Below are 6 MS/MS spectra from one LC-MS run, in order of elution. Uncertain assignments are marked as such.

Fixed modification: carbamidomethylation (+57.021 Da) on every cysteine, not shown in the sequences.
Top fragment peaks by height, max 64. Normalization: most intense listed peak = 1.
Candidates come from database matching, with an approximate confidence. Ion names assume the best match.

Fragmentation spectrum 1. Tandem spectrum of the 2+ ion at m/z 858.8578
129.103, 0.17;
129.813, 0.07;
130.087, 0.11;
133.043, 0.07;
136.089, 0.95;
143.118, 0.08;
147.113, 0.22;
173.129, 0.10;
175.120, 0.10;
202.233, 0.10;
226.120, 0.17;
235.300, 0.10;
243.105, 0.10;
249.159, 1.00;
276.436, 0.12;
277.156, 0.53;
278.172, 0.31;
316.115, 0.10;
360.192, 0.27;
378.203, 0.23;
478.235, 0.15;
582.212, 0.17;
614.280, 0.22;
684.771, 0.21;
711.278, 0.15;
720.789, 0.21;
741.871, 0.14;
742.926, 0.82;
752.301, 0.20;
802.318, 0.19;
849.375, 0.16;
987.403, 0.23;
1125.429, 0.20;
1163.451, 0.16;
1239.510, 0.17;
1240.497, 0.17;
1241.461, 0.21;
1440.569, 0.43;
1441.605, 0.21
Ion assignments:
* 147.113 = y1 +K
* 478.235 = y4 +EAM
* 752.301 = y6 +HD(na)
* 1125.429 = y10
* 1440.569 = y13 +TVD
* 720.789 = y13^2+
* 802.318 = y14^2+ +Y
* 277.156 = b2 +IY
* 378.203 = b3 +T
* 684.771 = b12^2+
* 129.103 = y1-H2O
* 130.087 = y1-NH3
* 360.192 = b3-H2O
* 711.278 = b13-H2O^2+
* 249.159 = a2
Match: IYTVDNSGDHDEAMK plus a sodium ion in place of a proton (+21.982 Da), site not determined
Estimated confidence: probable
Protein: 1,3-beta-glucanosyltransferase (CKM354_000148200, A0A9P3F8B1)
Precursor neutral mass: 1715.701 Da

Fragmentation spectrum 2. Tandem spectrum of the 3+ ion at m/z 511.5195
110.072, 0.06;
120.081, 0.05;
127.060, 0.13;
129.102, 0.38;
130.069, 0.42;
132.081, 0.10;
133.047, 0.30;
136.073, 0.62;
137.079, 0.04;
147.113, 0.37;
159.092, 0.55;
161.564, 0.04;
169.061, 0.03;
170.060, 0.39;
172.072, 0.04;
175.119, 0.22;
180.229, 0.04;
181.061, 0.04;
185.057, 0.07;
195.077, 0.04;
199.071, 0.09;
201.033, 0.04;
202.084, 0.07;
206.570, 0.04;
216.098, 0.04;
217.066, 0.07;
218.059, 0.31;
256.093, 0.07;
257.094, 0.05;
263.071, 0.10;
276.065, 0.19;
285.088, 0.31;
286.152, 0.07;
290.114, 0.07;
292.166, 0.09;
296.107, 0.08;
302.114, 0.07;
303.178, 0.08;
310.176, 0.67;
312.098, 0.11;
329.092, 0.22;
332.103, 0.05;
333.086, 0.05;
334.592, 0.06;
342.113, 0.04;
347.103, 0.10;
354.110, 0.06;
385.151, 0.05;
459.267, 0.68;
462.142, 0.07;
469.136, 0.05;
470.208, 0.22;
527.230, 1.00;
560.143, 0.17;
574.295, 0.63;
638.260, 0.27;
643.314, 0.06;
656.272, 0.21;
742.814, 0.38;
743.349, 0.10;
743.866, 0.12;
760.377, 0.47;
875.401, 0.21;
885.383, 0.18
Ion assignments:
* 147.113 = y1 +K
* 310.176 = y2 +Y
* 470.208 = y3 +C
* 527.230 = y4 +G
* 656.272 = y5 +E
* 302.114 = b2 +WD
* 462.142 = b3 +C
* 129.102 = y1-H2O
* 292.166 = y2-H2O
* 638.260 = y5-H2O
* 329.092 = internal EGC-H2O
* 333.086 = internal CDG
* 347.103 = internal EGC
* 159.092 = imm W
Match: WDCDGN(deam)QEGCYK
Estimated confidence: favoured
Lower-ranked matches: WDCDGNQ(deam)EGCYK (outside chance)
Precursor neutral mass: 1531.537 Da

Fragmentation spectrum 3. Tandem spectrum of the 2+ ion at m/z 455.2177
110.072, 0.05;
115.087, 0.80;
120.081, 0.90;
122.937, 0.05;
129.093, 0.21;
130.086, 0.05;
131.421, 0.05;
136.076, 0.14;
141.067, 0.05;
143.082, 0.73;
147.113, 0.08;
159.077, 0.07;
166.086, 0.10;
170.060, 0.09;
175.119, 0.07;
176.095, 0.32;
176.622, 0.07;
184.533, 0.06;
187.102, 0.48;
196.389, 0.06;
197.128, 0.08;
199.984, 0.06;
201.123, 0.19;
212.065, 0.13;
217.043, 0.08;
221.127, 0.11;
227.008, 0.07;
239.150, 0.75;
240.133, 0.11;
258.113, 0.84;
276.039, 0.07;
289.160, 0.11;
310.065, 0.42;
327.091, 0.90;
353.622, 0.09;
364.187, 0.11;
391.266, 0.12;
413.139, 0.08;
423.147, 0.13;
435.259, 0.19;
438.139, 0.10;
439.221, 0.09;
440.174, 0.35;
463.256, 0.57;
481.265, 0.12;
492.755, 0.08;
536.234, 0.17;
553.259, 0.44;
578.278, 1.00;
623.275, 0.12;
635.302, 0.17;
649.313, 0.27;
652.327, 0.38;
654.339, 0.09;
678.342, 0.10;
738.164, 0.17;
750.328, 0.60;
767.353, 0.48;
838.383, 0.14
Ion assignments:
* 327.091 = y3 +NGD(na)
* 440.174 = y4 +I
* 553.259 = y5 +I
* 652.327 = y6 +V
* 767.353 = y7 +D
* 838.383 = y8 +A
* 143.082 = b2 +AA
* 310.065 = y3-NH3
* 423.147 = y4-NH3
* 536.234 = y5-NH3
* 635.302 = y6-NH3
* 750.328 = y7-NH3
* 115.087 = a2
Match: AADVIINGD with a sodium ion in place of a proton (+21.982 Da); the site is not settled
Estimated confidence: probable
Precursor neutral mass: 908.421 Da

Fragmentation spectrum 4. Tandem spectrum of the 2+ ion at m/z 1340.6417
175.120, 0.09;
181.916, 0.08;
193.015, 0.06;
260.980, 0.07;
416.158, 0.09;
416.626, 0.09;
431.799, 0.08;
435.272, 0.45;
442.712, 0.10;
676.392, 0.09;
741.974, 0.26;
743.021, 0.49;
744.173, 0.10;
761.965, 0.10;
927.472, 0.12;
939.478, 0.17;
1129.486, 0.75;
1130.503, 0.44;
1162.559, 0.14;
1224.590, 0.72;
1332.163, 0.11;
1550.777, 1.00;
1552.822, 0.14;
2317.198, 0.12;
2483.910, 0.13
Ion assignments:
* 175.120 = y1 +R
* 435.272 = y3 +LF
* 1224.590 = y10
* 1550.777 = y13 +PTK
* 1129.486 = b10
* 416.158 = internal YHD
Match: LQDASAQYHDPTKPTSPEYDLFR via the M+1 peak
Estimated confidence: uncertain
Precursor neutral mass: 2679.269 Da (M+1 peak)

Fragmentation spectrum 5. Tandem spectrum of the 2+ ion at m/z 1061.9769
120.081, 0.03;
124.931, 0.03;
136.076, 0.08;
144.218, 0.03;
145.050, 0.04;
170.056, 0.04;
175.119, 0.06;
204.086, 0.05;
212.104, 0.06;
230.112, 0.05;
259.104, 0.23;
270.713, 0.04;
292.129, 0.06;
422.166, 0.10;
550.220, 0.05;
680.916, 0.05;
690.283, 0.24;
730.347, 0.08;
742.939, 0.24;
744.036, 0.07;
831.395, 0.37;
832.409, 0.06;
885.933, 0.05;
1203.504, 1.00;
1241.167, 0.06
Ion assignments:
* 175.119 = y1 +R
* 730.347 = y8
* 831.395 = y9 +T
* 1203.504 = y12 +PCD
* 259.104 = b3 +(carb)-SGA
* 422.166 = b4 +Y
* 550.220 = b5 +Q
* 170.056 = b2-H2O
* 690.283 = b7-H2O
* 212.104 = internal QT-H2O
* 230.112 = internal QT
* 292.129 = internal YQ
* 136.076 = imm Y
Match: (carb)-SGAYQTGLVPCDTPGTAGGDR
Estimated confidence: uncertain
Precursor neutral mass: 2121.939 Da

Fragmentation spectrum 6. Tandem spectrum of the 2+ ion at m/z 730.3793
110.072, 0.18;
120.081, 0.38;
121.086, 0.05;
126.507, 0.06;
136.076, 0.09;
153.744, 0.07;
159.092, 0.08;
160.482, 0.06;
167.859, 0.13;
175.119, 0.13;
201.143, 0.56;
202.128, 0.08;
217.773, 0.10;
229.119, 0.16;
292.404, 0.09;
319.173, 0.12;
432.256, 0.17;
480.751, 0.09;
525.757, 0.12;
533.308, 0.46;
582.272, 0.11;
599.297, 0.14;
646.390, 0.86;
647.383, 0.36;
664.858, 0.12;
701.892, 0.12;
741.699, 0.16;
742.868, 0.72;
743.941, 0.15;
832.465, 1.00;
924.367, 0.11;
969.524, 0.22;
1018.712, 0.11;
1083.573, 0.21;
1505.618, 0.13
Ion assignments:
* 175.119 = y1 +R
* 319.173 = y3 +SG
* 432.256 = y4 +I
* 533.308 = y5 +T
* 646.390 = y6 +I
* 832.465 = y7 +W
* 969.524 = y8 +H
* 1083.573 = y9 +N
* 229.119 = b2 +DL
* 110.072 = imm H
* 120.081 = imm F
* 159.092 = imm W
* 121.086 = imm F isotope
Match: DLFNHWITISGR via the M+1 peak
Estimated confidence: secure
Monoisotopic mass: 1457.7415 Da
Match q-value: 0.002
Precursor neutral mass: 1458.744 Da (M+1 peak)

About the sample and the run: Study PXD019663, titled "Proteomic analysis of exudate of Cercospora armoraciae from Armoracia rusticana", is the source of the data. Source organism: Cercospora armoraciae. This study characterises the proteins in droplet exudate produced by the horseradish leaf spot pathogen Cercospora armoraciae grown on potato dextrose agar, to explore the exudate's possible role in virulence. A single pooled exudate sample was analysed by shotgun proteomics, with no comparison groups. Conditions of this sample: material: hyphal exudate droplets; medium: potato dextrose agar; time: 20 days growth. The sample was digested using trypsin. Instrument for these spectra: Orbitrap Fusion Lumos.